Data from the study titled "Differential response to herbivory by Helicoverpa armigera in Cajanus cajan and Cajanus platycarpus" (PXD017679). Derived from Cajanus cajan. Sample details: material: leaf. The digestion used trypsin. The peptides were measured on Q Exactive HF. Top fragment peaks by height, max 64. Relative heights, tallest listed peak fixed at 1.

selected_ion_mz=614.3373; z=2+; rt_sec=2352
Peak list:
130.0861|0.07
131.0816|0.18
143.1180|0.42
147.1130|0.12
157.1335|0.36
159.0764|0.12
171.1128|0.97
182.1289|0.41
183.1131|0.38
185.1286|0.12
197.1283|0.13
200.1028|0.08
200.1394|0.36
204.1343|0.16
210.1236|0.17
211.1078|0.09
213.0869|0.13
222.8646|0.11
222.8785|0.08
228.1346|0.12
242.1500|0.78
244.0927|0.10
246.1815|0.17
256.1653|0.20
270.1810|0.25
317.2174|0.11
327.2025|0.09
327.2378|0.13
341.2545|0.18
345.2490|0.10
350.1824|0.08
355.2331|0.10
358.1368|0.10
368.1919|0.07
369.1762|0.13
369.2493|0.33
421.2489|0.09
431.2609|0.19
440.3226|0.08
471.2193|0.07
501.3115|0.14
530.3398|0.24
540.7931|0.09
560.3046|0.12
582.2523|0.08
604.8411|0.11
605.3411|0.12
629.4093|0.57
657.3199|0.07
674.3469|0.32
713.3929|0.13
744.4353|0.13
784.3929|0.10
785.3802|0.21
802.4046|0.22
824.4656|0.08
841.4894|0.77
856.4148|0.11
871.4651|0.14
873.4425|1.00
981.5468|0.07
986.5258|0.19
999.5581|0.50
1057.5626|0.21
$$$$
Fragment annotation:
147.1130 y(1)+ +K
204.1343 y(2)+ +G
317.2174 y(3)+ +L
431.2609 y(4)+ +N
560.3046 y(5)+ +E
674.3469 y(6)+ +N
802.4046 y(7)+ +Q
873.4425 y(8)+ +A
986.5258 y(9)+ +I
1057.5626 y(10)+ +A
171.1128 b(2)+ +VA
242.1500 b(3)+ +A
355.2331 b(4)+ +I
130.0861 y(1)-NH3+
657.3199 y(6)-NH3+
784.3929 y(7)-H2O+
785.3802 y(7)-NH3+
856.4148 y(8)-NH3+
143.1180 a(2)+
327.2378 a(4)+
157.1335 internal AI-CO
185.1286 internal AI
200.1028 internal AQ
244.0927 internal NE
256.1653 internal AAI
327.2025 internal AAIA
358.1368 internal NEN
471.2193 internal NENL
Peptide: VAAIAQNENLGK
Estimated probability: 0.99
Could also be: n/a
Modifications: none; Elemental formula: C52H90N16O18; Protein match: Glycerol-3-phosphate dehydrogenase (KK1_029330, A0A151S2C5); Residues: 525-536; Precursor neutral mass: 1226.660 Da; Order not fixed by the main ion series: V1-A2
Looks chimeric with: QVGTPDVGGLRK [z=2] - b(2)+ 228.1346, y(5)+ 530.3398, y(6)+ 629.4093, y(7)+ 744.4353, y(8)+ 841.4894, y(10)+ 999.5581